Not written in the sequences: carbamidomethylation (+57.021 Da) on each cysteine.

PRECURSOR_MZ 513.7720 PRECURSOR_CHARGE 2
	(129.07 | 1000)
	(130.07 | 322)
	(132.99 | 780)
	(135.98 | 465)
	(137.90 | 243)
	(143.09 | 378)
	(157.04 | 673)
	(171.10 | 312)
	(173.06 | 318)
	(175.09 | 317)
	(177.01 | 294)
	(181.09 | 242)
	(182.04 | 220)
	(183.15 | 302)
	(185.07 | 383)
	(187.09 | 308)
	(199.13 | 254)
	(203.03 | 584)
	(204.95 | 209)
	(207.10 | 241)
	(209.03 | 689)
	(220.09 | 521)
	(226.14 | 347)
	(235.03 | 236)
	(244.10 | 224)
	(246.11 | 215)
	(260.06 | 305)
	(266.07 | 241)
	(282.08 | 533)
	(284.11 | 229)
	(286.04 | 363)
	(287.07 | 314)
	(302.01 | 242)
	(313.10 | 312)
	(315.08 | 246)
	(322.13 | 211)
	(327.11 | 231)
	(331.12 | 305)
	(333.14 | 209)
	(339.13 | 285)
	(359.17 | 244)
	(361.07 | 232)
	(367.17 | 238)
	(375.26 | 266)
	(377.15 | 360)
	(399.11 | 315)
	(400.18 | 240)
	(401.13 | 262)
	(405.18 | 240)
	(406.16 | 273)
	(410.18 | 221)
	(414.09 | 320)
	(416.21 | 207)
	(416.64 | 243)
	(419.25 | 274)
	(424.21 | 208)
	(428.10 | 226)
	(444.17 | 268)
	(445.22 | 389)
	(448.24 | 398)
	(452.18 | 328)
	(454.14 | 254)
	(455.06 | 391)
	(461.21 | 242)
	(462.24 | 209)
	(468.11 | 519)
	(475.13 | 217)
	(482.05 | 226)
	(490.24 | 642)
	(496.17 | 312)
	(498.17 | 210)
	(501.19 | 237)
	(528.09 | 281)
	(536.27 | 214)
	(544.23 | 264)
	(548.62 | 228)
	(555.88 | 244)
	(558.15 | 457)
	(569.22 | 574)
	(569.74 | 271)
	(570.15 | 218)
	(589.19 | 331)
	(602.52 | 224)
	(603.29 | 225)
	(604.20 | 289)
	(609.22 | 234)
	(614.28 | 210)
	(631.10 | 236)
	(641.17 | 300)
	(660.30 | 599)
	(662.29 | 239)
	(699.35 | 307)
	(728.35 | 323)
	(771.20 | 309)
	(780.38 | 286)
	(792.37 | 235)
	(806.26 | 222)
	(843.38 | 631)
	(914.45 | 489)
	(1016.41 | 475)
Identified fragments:
mz,ion
132.99,y1
220.09,y2
367.17,y3
424.21,y4
209.03,b2
377.15,b4
490.24,b5
603.29,b6
660.30,b7
406.16,y4-H2O
359.17,b4-H2O
181.09,a2
Peptide: HAPAILGFSN (99%)
Modifications: none
Chemical formula: C47H71N13O13
Monoisotopic mass: 1025.5294 Da
Precursor error: +0.0 ppm
Share of listed intensity explained: 16%
Order not fixed by the main ion series: H1-A2, P3-A4

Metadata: Species of origin: Trichodesmium erythraeum IMS101. Digestion of the proteins employed trypsin. The spectra were recorded on Orbitrap Fusion. MS2 resolution: low (0.5 m/z tolerance).